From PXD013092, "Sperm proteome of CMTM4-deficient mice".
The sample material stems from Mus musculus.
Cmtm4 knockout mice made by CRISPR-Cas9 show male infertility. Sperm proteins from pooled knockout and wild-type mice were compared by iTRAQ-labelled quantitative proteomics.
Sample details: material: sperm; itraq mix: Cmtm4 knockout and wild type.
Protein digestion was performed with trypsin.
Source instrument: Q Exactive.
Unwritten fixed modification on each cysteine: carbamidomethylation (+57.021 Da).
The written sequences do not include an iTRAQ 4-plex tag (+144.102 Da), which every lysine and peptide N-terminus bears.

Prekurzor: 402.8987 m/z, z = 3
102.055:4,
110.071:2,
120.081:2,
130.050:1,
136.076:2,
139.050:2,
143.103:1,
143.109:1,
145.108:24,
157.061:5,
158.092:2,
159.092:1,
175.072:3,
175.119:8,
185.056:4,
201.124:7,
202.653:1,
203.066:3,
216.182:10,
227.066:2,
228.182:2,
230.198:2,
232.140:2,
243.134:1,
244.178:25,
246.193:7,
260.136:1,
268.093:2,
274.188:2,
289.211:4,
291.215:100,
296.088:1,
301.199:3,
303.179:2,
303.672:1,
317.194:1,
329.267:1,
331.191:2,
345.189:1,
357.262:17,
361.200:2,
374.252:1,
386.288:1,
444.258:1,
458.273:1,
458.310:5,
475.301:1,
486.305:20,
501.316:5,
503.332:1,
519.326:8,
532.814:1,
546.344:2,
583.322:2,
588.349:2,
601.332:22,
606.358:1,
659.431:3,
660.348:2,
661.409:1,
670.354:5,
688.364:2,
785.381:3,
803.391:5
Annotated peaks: 102.055 -> immonium E, 145.108 -> whole tag, 175.072 -> int. DS-CO, 185.056 -> int. DS-H2O, 202.653 -> y2 2+, 203.066 -> int. DS, 216.182 -> a1, 243.134 -> int. LE, 244.178 -> b1, 274.188 -> y1-NH3, 291.215 -> y1, 329.267 -> a2, 357.262 -> b2, 361.200 -> y5 2+, 386.288 -> y2-H2O, 458.310 -> a3, 486.305 -> b3, 501.316 -> y3-H2O, 519.326 -> y3, 583.322 -> b4-H2O, 588.349 -> y4-H2O, 601.332 -> b4, 606.358 -> y4, 670.354 -> b5-H2O, 688.364 -> b5, 785.381 -> b6-H2O, 803.391 -> b6
Best match: VLEDSDLK (prob. 0.99)
Molecular formula: C47[13C]6H91N11[15N]2O18
Precursor error: -0.4 ppm
Share of listed intensity explained: 77%
Backbone bonds with an ion: 7 of 7
Organism: Mus musculus
Neutral mass: 1205.674 Da